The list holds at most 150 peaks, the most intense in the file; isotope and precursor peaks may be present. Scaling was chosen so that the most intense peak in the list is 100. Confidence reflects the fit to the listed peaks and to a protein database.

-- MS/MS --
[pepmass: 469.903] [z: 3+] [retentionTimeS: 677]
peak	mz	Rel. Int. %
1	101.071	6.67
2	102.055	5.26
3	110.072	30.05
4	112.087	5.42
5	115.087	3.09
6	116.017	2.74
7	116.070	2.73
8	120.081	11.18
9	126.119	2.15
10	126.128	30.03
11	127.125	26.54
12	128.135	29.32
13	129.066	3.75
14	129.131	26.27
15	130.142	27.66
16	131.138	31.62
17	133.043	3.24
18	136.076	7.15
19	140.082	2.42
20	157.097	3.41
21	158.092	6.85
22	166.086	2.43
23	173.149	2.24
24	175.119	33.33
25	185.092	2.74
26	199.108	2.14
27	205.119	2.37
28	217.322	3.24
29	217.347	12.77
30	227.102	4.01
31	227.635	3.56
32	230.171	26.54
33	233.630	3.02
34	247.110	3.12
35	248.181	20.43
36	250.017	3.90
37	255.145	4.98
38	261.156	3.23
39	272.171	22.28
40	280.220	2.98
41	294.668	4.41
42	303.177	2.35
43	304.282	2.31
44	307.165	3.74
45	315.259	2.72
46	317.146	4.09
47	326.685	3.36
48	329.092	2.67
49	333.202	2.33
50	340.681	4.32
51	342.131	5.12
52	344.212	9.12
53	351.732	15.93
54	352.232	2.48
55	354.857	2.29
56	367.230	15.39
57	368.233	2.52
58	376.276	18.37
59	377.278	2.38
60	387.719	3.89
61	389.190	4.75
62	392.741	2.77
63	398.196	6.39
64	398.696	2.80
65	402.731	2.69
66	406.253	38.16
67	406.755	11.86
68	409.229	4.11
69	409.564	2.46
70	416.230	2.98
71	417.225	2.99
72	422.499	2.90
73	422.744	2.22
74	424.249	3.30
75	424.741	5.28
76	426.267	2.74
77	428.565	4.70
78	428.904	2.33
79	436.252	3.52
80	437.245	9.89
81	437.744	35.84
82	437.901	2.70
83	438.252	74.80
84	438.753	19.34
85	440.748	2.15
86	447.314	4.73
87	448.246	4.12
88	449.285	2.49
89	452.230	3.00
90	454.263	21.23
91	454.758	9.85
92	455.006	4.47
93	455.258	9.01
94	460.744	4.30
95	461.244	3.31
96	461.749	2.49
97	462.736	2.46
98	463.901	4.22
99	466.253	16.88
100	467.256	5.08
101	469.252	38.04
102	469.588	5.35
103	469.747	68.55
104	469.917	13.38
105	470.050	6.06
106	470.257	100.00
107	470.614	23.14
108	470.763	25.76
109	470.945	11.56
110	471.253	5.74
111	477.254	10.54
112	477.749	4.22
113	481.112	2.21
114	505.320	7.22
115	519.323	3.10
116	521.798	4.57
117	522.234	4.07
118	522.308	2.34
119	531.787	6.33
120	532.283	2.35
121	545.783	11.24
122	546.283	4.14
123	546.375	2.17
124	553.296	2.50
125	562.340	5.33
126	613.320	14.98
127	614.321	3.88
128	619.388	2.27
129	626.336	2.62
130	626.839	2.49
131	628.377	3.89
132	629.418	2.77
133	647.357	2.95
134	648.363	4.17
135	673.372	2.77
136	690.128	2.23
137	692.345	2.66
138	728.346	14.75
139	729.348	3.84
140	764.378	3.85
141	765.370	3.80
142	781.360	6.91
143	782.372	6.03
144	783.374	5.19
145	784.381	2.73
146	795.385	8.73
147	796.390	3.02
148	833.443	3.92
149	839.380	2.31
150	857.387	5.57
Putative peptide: (tmt)-HSPEDFGHPR
Match confidence: near certain
Mods: a TMT 6/10/11-plex tag on the N-terminus | Molecular formula: C59[13C]4H91N18[15N]O18 | Calculated monoisotopic mass: 1406.6894 Da | Share of listed intensity explained: 35% | Bonds covered: 9 of 9 | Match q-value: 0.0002 | Measured neutral mass: 1406.687 Da | Stretches of unproven order: none
Annotation: 102.055 [immonium E], 110.072 [immonium H], 112.087 [immonium R-NH3], 120.081 [immonium F], 126.119 [tag reporter], 126.128 [tag reporter], 127.125 [tag reporter], 128.135 [tag reporter], 129.131 [tag reporter], 130.142 [tag reporter], 131.138 [tag reporter], 158.092 [y1-NH3], 175.119 [y1], 205.119 [y3++], 227.635 [b2++], 230.171 [tag ion], 233.630 [y4++], 255.145 [y2-NH3], 272.171 [y2], 307.165 [y5++], 340.681 [b4++], 342.131 [internal-PED], 367.230 [b1], 368.233 [b1 13C], 389.190 [b5-H2O++], 398.196 [b5++], 398.696 [b5++ 13C], 409.229 [y3], 426.267 [a2], 436.252 [b2-H2O], 454.263 [b2], 463.901 [prec-H2O+++], 466.253 [y4], 467.256 [y4 13C], 613.320 [y5], 614.321 [y5 13C], 728.346 [y6], 729.348 [y6 13C], 795.385 [b5], 796.390 [b5 13C], 839.380 [y7-H2O], 857.387 [y7]

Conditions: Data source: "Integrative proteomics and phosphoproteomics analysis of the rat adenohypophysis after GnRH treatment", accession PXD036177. Origin (species): Rattus norvegicus. The sample: material: adenohypophysis; multiplexed conditions: negative control and GnRH (gonadorelin) treated. The proteins had been digested by trypsin. How were the spectra acquired? On Q Exactive HF, using HCD.